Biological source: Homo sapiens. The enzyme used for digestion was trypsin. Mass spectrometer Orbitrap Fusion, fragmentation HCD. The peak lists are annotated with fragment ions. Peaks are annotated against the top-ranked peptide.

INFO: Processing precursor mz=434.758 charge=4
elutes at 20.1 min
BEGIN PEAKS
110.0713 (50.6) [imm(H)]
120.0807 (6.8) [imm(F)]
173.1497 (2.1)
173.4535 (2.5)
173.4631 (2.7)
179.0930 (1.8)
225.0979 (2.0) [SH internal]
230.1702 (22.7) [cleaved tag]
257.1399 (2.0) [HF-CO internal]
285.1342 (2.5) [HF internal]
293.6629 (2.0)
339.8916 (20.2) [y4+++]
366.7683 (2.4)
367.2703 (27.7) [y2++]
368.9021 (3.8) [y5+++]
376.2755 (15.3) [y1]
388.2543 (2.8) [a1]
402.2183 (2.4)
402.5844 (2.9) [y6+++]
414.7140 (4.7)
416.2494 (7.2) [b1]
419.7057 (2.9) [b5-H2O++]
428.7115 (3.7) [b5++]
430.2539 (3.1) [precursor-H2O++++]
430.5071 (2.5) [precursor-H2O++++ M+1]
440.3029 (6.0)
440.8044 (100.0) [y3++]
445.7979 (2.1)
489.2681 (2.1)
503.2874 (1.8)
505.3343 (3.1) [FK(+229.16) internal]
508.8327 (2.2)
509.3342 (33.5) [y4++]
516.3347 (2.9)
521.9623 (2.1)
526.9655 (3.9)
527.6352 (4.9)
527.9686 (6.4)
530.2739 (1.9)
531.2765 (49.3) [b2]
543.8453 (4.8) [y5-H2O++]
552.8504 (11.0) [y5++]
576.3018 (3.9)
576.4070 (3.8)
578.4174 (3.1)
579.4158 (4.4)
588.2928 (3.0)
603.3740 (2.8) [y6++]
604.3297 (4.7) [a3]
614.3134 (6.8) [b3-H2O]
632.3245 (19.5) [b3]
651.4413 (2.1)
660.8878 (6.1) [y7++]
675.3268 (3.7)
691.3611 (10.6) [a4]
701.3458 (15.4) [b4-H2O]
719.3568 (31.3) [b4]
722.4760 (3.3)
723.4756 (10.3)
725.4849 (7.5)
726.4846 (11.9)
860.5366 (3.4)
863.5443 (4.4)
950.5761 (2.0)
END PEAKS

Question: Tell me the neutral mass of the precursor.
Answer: It comes to 1735.003 Da, via (m/z − 1.00728) × 4.

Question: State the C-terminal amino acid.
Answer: K = lysine.

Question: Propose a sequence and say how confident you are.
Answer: (+229.16)-WDTSHFK(+229.16)K(+229.16)
Confidence in the match: near certain, 99%
Runners-up: nothing close

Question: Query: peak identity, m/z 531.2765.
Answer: m/z 531.2765 = b2; the first 2 residues (WD), charge 1+.

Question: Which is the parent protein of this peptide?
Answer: Isoform 3 of Sperm microtubule inner protein 6 (SPMIP6, Q8NCR6-3), residues 78 to 85 (not unique: other genes encoding it, 1).